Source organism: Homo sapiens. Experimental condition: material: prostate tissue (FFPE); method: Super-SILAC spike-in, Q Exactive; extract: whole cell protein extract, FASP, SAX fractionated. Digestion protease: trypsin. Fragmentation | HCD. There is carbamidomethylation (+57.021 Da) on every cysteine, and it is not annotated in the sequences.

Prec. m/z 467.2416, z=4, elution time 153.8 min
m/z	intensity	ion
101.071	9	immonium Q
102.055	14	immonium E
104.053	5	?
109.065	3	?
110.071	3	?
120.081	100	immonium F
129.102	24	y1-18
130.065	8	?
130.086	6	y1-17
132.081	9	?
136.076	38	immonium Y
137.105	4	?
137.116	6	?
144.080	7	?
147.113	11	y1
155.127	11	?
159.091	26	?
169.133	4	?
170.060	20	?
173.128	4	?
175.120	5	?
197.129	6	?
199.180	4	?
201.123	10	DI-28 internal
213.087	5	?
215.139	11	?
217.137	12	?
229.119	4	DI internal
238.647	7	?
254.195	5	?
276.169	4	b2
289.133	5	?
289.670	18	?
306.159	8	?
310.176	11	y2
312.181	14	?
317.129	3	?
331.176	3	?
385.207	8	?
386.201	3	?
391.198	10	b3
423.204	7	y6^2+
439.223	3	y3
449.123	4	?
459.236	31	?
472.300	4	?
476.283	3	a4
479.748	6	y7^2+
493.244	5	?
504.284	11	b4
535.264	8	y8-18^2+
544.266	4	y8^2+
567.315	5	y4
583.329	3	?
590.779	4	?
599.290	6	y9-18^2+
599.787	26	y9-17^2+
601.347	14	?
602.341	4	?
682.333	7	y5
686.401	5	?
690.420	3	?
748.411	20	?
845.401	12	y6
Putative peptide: FKDIFQEIYDKQ[Deamidated]YK
Estimated probability: 0.99
Mods: deamidation on Q12; Formula: C89H128N18O26; Calculated mass: 1864.9247 Da; Intensity explained: 51%; Cleavages seen: 11 of 13; Source protein: Isocitrate dehydrogenase [NADP] cytoplasmic (IDH1, O75874); Organism: Homo sapiens; Measured neutral mass: 1864.937 Da; Order taken from the database: F1-K2, F5-Q6